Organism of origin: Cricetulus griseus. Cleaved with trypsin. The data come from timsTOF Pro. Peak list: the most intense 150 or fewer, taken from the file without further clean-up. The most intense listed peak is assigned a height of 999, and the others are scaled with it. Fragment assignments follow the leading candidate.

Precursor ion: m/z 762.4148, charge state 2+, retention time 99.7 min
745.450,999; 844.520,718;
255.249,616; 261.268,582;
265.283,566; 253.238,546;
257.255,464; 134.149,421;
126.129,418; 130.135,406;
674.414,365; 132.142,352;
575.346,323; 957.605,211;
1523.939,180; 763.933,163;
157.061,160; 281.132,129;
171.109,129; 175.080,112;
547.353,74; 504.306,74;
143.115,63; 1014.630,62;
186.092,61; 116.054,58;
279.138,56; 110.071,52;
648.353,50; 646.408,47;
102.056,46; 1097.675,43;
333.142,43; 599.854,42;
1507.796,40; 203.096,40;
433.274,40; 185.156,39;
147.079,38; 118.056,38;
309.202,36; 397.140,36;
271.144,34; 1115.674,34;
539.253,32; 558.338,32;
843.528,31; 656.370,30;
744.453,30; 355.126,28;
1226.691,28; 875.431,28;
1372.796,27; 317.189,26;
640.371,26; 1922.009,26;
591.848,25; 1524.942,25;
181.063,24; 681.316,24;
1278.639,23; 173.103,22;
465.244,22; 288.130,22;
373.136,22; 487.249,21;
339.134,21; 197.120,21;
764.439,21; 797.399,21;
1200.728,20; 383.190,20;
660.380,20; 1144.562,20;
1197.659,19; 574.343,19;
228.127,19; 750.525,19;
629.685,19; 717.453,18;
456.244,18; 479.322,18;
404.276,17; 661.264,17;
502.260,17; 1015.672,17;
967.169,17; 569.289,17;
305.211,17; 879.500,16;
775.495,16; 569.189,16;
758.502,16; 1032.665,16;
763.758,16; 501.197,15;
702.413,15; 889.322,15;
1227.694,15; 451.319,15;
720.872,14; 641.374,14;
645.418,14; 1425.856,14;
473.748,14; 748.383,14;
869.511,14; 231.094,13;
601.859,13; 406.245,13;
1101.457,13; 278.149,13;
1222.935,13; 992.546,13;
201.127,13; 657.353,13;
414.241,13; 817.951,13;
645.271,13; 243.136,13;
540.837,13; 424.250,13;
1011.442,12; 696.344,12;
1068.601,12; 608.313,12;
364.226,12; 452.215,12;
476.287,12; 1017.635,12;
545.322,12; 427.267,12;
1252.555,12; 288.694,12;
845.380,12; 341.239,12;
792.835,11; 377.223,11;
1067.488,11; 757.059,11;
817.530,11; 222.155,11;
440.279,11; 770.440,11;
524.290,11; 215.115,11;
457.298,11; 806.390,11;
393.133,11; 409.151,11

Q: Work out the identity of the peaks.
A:
433.274  b1
504.306  b2
575.346  b3
674.414  b4
745.450  b5
844.520  b6
957.605  b7
1014.630  b8
1115.674  b9
547.353  a3
717.453  a5
102.056  immonium E
126.129  reporter ion
130.135  reporter ion
132.142  reporter ion
134.149  reporter ion

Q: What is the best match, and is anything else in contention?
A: (tmtpro)-QAAVAVLGTESSS
Conf.: 99%

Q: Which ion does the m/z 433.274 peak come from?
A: m/z 433.274 is b1: the first residue (Q), charge 1+.

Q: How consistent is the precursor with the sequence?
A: The theoretical m/z is 762.4154, which gives an error of -0.8 ppm.

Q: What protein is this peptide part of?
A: Protoporphyrinogen oxidase (Ppox, G3HU16), residues 465 to 477.

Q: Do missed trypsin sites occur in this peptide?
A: It has none.